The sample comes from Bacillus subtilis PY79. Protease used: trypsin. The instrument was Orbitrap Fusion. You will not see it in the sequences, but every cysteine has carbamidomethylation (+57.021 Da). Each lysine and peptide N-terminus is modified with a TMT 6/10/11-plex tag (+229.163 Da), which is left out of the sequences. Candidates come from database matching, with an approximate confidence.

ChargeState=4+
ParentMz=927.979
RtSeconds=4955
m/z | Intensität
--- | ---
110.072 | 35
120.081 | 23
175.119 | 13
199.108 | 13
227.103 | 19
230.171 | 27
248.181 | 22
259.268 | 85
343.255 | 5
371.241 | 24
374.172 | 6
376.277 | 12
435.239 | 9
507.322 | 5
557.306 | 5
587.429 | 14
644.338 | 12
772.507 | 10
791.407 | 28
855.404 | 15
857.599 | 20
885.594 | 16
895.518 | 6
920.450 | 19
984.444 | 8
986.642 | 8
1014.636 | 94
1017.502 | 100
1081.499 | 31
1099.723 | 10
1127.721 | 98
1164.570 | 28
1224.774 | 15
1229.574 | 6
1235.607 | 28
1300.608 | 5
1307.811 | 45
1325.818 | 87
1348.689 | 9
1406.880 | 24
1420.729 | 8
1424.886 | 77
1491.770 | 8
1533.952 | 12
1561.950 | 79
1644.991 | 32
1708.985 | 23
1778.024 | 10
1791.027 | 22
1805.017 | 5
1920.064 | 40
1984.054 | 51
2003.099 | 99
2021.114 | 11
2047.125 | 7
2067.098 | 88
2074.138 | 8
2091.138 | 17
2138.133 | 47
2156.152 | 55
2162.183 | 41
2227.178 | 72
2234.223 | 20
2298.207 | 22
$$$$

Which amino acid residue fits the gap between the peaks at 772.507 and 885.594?
The distance between the peaks is 113.087, which fits the residue mass of leucine or isoleucine (L/I), 113.084.

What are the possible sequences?
KQGIELPTVHM(ox)CNTAAAIAFPEFSADM(ox)IR
Confidence in the match: firm
Other candidates: none close

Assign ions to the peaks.
175.12 [y1] | 435.24 [y3] | 855.40 [y7] | 984.44 [y8] | 1081.50 [y9] | 587.43 [b1] | 772.51 [b3] | 885.59 [b4] | 1014.64 [b5] | 1127.72 [b6] | 1224.77 [b7] | 1325.82 [b8] | 1424.89 [b9] | 1561.95 [b10] | 1708.99 [b11] | 371.24 [y3-CH4SO] | 557.31 [y5-CH4SO] | 644.34 [y6-CH4SO] | 791.41 [y7-CH4SO] | 920.45 [y8-CH4SO] | 1017.50 [y9-CH4SO] | 1164.57 [y10-CH4SO] | 1235.61 [y11-CH4SO] | 1348.69 [y12-CH4SO] | 1307.81 [b8-H2O] | 1406.88 [b9-H2O] | 1644.99 [b11-CH4SO] | 1805.02 [b12-CH4SO] | 2067.10 [b14-NH3] | 2091.14 [b15-CH4SO] | 2138.13 [b15-NH3] | 2162.18 [b16-CH4SO] | 857.60 [a4] | 986.64 [a5] | 1099.72 [a6] | 1533.95 [a10] | 199.11 [PT internal] | 227.10 [PE internal] | 374.17 [FPE internal] | 110.07 [imm H] | 120.08 [imm F] | 230.17 [cleaved tag]

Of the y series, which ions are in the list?
y1, y3, y7, y8 and y9.